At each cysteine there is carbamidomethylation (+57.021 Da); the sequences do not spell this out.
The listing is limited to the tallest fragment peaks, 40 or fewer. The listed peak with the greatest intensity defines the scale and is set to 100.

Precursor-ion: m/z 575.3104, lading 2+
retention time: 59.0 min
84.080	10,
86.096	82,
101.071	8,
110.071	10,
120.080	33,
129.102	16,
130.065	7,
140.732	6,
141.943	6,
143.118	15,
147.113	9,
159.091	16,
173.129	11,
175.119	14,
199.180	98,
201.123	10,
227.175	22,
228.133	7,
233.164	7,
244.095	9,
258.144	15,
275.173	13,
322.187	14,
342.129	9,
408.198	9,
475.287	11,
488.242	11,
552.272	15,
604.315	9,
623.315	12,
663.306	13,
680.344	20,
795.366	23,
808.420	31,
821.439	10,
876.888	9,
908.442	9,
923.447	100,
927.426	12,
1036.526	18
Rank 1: LIDGFESIQK
How sure: very high, 99%
PTMs: none
Precursor mass error: -1.3 ppm
Share of listed intensity explained: 64%
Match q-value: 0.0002
Protein: Glycogen synthase, putative (TGME49_222800, S8FE85)
Residues: 1660-1669
Protein's organism: Toxoplasma gondii
Observed mass: 1148.606 Da
Residues whose order the peaks leave open: G4-E6, S7-I8
Assigned peaks: K-NH3 immonium = 84.080 | L/I immonium = 86.096 | Q immonium = 101.071 | F immonium = 120.080 | y1-H2O = 129.102 | y1 = 147.113 | internal SI-CO = 173.129 | a2 = 199.180 | internal SI = 201.123 | b2 = 227.175 | y2-NH3 = 258.144 | y2 = 275.173 | y4 = 475.287 | y7 = 808.420 | y8 = 923.447 | y9 = 1036.526

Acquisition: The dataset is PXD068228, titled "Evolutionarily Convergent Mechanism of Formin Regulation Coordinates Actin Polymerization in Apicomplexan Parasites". The sample derives from Toxoplasma gondii ME49. Conditions of this sample: strain: ME49; extract: in-gel tryptic digest. Proteins were digested with trypsin. Data acquired on Orbitrap Eclipse.